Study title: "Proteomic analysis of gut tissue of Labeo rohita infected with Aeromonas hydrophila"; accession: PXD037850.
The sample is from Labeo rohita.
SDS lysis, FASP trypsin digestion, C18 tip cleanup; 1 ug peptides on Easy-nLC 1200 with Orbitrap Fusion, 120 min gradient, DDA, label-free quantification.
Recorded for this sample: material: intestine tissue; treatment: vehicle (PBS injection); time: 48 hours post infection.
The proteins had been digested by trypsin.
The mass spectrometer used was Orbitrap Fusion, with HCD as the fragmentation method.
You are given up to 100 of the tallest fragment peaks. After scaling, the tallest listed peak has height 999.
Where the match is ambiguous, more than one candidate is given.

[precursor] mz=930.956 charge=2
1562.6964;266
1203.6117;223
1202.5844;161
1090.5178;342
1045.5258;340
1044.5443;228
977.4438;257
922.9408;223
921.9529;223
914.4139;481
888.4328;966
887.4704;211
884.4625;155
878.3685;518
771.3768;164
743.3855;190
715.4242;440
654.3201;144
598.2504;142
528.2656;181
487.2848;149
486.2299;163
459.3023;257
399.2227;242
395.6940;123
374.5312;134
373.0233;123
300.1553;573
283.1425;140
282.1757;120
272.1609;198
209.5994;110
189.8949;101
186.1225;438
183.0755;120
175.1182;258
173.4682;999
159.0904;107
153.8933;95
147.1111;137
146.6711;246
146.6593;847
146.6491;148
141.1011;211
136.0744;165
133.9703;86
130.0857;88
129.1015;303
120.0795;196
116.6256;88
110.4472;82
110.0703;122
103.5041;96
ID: [Carbamidomethyl]-KLEDDILVMEDQNNK, possible, 60%; alternatively K[Carbamidomethyl]LEDDILVMEDQNNK, unlikely, 25%
The fragments leave the site open.
Protein match: Myosin-11-like isoform X1 (ROHU_015601, A0A498NNZ3); Residues: 858-872; Protein's organism: Labeo rohita; Neutral mass: 1859.897 Da
Peaks accounted for, taking the likeliest candidate: 129.1015 (y1-H2O), 130.0857 (y1-NH3), 147.1111 (y1), 186.1225 (b1), 282.1757 (b2-NH3), 486.2299 (y4-NH3), 771.3768 (b6), 878.3685 (y7), 884.4625 (b7), 921.9529 (p-H2O++), 977.4438 (y8), 1090.5178 (y9), 1203.6117 (y10), 1562.6964 (y13)